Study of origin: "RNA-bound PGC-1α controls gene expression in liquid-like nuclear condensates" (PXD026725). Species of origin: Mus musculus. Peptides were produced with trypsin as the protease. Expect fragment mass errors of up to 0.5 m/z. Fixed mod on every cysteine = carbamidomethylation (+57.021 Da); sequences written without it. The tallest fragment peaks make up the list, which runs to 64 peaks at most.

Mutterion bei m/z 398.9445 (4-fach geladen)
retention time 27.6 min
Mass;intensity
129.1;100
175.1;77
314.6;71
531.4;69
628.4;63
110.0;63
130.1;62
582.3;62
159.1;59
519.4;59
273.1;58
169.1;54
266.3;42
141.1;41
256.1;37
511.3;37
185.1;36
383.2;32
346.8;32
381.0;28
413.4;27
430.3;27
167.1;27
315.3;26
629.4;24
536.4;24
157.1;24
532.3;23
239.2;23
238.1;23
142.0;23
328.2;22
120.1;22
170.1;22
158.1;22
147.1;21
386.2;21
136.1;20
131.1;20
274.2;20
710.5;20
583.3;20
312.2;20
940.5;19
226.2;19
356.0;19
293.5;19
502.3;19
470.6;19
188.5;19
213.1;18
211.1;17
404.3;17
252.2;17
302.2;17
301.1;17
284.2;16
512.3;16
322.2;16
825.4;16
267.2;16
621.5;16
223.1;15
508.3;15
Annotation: y1 +R at 175.1, y2 +H at 312.2, y3 +A at 383.2, y4 +Q at 511.3, y4(2+) at 256.1, y5 +A at 582.3, y6 +K at 710.5, y7 +D at 825.4, y7(2+) at 413.4, y8 +D at 940.5, y9(2+) +P at 519.4, y9(3+) at 346.8, b2 +NW at 301.1, b2-NH3 at 284.2, a2 at 273.1, y1-H2O or y2(2+) at 157.1, H immonium at 110.0, W immonium at 159.1, y4+i at 512.3, y5+i at 583.3
Top candidate: NWPSAPDDKAQAHR
Reliability: firm
Modified residues: none
Molecular formula: C68H101N23O22
Monoisotopic mass: 1591.7492 Da
Precursor mass error: -0.2 ppm
Bonds covered: 10 of 13
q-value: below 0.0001
Species: Mus musculus
Measured neutral mass: 1591.749 Da
Residues whose order the peaks leave open: N1-W2, P3-A5